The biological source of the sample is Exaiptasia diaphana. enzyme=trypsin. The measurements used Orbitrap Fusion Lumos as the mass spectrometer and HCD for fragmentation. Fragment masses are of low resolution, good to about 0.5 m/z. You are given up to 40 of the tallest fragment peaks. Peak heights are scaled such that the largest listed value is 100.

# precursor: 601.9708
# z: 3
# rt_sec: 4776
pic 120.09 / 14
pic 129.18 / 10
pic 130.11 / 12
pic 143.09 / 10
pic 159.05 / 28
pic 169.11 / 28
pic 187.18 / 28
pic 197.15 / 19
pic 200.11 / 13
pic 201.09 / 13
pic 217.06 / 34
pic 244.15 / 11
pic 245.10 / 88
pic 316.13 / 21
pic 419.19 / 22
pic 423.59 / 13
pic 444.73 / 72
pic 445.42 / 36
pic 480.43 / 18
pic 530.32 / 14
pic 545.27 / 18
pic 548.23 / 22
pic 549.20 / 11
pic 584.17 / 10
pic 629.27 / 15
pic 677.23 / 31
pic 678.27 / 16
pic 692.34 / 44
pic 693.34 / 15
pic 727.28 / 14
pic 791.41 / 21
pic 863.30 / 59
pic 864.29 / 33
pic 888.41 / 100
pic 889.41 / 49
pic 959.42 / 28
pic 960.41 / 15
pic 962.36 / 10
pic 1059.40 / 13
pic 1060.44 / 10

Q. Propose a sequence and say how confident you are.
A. TIQDSISPVWEEPFR
Confidence: high

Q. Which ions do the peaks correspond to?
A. immonium F (120.09), immonium W (159.05), a2 (187.18), b2-H2O (197.15), y3 (419.19), y8++ or y4-H2O (530.32), b5 (545.27), y4 (548.23), b11++ (629.27), y5 (677.23), y5 isotope (678.27), b7-H2O (727.28), y6 (863.30), y6 isotope (864.29), y7 (962.36), y8 (1059.40), y8 isotope (1060.44)

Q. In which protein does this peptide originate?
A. Uncharacterized protein (A0A913XK37), residues 503 to 517 (other genes whose proteins hold it: 2).

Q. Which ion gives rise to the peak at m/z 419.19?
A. The ion y3 accounts for m/z 419.19: the last 3 residues (PFR), charge 1+.

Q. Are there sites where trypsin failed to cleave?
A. The peptide contains none.

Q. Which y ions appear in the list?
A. y3, y4, y5, y6, y7 and y8.